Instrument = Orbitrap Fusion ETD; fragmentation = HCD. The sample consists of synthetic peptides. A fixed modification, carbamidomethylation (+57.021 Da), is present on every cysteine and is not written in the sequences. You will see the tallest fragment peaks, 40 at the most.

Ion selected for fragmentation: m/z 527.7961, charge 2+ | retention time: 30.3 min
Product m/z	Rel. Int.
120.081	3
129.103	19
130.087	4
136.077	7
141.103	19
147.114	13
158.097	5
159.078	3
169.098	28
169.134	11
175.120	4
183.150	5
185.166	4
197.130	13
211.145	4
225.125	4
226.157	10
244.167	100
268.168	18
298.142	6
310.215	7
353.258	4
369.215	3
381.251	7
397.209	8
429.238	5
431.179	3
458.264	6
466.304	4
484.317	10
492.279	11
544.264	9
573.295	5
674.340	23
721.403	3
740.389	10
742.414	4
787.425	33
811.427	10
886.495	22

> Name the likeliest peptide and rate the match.
1) IPGIDLSDPK (0.98)

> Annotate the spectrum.
129.10,y1-H2O
130.09,y1-NH3
147.11,y1
183.15,a2
211.15,b2
226.16,y2-H2O
244.17,y2
268.17,b3
353.26,a4
381.25,b4
429.24,internal-IDLS
431.18,internal-DLSD
674.34,y6
787.43,y7
811.43,b8

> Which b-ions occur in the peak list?
b2, b3, b4 and b8.